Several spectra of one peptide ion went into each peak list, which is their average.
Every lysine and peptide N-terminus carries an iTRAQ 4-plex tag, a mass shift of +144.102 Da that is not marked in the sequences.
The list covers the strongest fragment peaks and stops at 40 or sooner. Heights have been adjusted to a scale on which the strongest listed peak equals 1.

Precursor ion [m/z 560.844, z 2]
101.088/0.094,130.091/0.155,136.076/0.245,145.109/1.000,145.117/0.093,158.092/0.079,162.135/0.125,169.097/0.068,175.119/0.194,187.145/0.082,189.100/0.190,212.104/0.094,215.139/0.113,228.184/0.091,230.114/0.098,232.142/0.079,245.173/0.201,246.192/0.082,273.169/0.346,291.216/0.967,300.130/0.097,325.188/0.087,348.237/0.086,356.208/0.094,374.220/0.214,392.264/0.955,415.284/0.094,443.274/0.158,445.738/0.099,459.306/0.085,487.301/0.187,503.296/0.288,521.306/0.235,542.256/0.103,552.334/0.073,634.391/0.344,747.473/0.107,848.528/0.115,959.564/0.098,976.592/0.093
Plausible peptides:
* QTLLETK (confidence 0.99)
Mods: only the fixed ones
Chemical formula: C44[13C]6H89N11[15N]2O15
Protein: Photosystem II stability/assembly factor HCF136, chloroplastic (HCF136, O82660)
Species: Arabidopsis thaliana
Fragment ions:
m/z 291.22: y1
m/z 392.26: y2
m/z 521.31: y3
m/z 634.39: y4
m/z 747.47: y5
m/z 848.53: y6
m/z 273.17: b1
m/z 374.22: b2
m/z 487.30: b3
m/z 503.30: y3-H2O
m/z 356.21: b2-H2O
m/z 245.17: a1
m/z 459.31: a3
m/z 552.33: prec-NH3^2+
m/z 187.15: internal-TL-CO
m/z 215.14: internal-TL
m/z 145.11: intact tag

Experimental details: The sample material stems from Arabidopsis thaliana. MS/MS fragmentation: HCD.